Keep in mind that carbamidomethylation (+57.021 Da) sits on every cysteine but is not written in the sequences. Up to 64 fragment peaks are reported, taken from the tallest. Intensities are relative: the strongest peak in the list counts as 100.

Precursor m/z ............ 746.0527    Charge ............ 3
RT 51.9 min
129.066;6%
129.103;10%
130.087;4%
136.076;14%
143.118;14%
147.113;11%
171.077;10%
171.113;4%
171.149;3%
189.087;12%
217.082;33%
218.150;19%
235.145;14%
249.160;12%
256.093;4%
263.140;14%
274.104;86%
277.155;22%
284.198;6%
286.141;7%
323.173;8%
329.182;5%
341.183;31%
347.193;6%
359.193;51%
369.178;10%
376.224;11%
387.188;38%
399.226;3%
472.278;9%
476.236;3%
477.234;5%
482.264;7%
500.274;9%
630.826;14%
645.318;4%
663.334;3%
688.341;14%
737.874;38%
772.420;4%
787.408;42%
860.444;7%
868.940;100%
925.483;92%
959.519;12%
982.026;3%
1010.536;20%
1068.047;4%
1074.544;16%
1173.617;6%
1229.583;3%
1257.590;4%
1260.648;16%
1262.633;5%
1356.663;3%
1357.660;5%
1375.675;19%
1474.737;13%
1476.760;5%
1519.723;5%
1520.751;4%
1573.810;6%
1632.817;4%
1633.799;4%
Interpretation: TDGIIYVVDSVDVDRLEEAK - 0.99
Calculated monoisotopic mass: 2235.1271 Da; Precursor error: +4.1 ppm; Explained intensity: 89%; Bond coverage: 17 of 19; Taxon: Homo sapiens; Precursor neutral mass: 2235.136 Da; Residues the ladder does not order: D14-L16
Annotation:
129.10  y1-H2O
130.09  y1-NH3
136.08  immonium Y
143.12  int. GI-CO
147.11  y1
171.11  int. GI
189.09  a2
217.08  b2
218.15  y2
235.15  int. YV-CO
249.16  int. IY-CO
256.09  b3-H2O
263.14  int. YV
274.10  b3
277.16  int. IY
284.20  int. GII
286.14  int. DGI
329.18  y3-H2O
347.19  y3
359.19  a4
369.18  b4-H2O
376.22  int. IYV
387.19  b4
399.23  int. DGII
472.28  a5
476.24  y4
477.23  int. YVVD
482.26  b5-H2O
500.27  b5
630.83  y11 2+
663.33  b6
688.34  y12 2+
737.87  y13 2+
787.41  y14 2+
860.44  y7
868.94  y15 2+
925.48  y16 2+
959.52  y8
982.03  y17 2+
1010.54  y18 2+
1068.05  y19 2+
1074.54  y9
1173.62  y10
1260.65  y11
1357.66  y12-H2O
1375.68  y12
1474.74  y13
1573.81  y14

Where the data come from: Sample source (organism): Homo sapiens. The technique used to fragment the peptides was HCD.